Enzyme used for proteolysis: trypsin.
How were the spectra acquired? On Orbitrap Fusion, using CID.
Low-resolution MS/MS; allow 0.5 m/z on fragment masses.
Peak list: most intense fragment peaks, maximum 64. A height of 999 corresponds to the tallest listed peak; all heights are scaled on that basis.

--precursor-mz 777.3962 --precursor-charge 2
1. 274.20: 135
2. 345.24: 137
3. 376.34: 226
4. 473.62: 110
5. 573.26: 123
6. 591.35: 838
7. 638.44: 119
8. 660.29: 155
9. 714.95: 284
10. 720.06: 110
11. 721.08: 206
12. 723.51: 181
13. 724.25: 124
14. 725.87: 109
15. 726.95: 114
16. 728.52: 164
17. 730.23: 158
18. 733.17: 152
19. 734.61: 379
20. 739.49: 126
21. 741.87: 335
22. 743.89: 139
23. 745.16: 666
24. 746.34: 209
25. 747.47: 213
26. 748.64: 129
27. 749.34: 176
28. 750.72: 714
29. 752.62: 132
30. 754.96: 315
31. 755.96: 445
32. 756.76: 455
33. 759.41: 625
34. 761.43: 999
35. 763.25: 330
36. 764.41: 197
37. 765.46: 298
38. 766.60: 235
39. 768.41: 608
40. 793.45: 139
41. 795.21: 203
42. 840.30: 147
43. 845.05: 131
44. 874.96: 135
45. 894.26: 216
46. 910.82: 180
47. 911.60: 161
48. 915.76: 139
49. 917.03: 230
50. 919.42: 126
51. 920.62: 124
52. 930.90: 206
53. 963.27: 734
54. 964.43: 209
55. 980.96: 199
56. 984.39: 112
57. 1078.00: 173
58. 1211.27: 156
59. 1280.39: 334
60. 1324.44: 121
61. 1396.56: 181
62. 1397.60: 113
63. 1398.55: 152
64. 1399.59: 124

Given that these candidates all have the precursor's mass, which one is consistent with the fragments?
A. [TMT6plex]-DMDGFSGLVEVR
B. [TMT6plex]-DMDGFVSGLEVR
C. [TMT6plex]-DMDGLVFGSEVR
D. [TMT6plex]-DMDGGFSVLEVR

The answer is B.

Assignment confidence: firm, 99%
Peak assignments: y2+ 274.20; b1+ 345.24; y5+ 573.26; b3+ 591.35; y6+ 660.29; y7+ 759.41; precursor-H2O++ 768.41; b5+ 795.21; b6+ 894.26; y9+ 963.27; y9+ isotope 964.43; b10+ 1280.39